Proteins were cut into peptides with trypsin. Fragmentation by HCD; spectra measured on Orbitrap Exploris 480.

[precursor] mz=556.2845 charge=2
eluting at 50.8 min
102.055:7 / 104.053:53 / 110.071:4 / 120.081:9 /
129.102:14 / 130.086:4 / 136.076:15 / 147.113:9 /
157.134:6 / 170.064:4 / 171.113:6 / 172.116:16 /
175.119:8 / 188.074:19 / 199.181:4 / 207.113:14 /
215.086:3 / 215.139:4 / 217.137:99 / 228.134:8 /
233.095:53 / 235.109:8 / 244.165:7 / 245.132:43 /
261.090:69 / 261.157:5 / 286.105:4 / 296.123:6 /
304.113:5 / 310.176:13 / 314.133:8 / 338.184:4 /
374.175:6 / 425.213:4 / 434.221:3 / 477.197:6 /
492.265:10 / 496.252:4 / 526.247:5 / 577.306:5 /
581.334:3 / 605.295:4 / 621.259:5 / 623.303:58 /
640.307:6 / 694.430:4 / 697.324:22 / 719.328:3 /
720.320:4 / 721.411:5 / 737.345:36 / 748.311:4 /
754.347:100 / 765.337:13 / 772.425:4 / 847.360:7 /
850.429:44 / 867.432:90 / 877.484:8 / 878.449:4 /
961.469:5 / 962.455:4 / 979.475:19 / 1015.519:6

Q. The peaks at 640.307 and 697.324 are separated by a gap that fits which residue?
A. The distance between the peaks is 57.017, which fits the residue mass of glycine (G), 57.021.

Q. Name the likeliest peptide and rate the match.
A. MIIGGGSAYSR
Certainty: 0.99

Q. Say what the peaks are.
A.
m/z 175.12: y(1)
m/z 425.21: y(3)
m/z 496.25: y(4)
m/z 640.31: y(6)
m/z 697.32: y(7)
m/z 754.35: y(8)
m/z 867.43: y(9)
m/z 434.22: y(9)^2
m/z 245.13: b(2)
m/z 217.14: a(2)
m/z 171.11: internal IG
m/z 207.11: internal AY-CO
m/z 228.13: internal IGG
m/z 235.11: internal AY
m/z 104.05: M immonium
m/z 136.08: Y immonium

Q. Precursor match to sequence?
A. That is an error of +4.7 ppm, since the calculated m/z is 556.2819.

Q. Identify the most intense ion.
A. m/z 754.347, ion y(8), the last 8 residues (GGGSAYSR), charge 1+.